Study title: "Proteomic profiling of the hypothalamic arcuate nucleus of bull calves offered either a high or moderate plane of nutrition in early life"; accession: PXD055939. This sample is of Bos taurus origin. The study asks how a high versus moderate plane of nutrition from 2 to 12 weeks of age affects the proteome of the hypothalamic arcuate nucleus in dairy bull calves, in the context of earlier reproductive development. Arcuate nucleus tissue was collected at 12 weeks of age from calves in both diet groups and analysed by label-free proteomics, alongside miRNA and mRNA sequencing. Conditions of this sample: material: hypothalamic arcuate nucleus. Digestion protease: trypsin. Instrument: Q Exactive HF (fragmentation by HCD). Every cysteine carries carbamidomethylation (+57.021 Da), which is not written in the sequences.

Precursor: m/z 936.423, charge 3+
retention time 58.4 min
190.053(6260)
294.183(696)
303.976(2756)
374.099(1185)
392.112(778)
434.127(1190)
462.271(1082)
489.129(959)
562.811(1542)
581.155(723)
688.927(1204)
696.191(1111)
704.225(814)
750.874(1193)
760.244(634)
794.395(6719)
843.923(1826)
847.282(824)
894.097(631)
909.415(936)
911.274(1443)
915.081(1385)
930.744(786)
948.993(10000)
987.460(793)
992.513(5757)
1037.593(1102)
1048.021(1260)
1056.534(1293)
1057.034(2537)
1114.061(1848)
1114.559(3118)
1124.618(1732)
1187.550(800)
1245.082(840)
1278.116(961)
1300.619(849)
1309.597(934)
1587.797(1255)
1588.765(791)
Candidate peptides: {"[Acetyl]-M[Oxidation]EDM[Oxidation]DQSPLVSSSSDSPPRPQPAFK": "99%"}
Mods: acetylation on the N-terminus, oxidation on M1 and oxidation on M4
Chemical formula: C117H183N31O45S2
Matched intensity: 85%
Backbone bonds with an ion: 14 of 24
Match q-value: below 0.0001
Protein match: Reticulon (RTN4, F1N405)
Position in protein: 1-25
Protein's organism: Bos taurus
Peak assignments:
m/z 948.993: y18^2
m/z 794.395: y15^2
m/z 190.053: b1
m/z 992.513: y19^2
m/z 1114.559: y21^2 M+1
m/z 1057.034: y20^2 M+1
m/z 1114.061: y21^2
m/z 843.923: y16^2
m/z 1124.618: y10
m/z 562.811: y10^2
m/z 911.274: b7
m/z 1056.534: y20^2
m/z 1048.021: y20-NH3^2
m/z 1587.797: y15
m/z 750.874: y14^2
m/z 434.127: b3
m/z 374.099: int. EDM[Oxidation]-H2O
m/z 696.191: b5
m/z 1037.593: y9
m/z 462.271: y4
m/z 1309.597: y24^2
m/z 1300.619: y24-H2O^2
m/z 1245.082: y23^2
m/z 847.282: b7-CH4SO
m/z 1187.550: y22^2
m/z 930.744: prec-NH3^3
m/z 392.112: int. EDM[Oxidation]
m/z 581.155: b4
m/z 294.183: y2
m/z 760.244: b6-CH4SO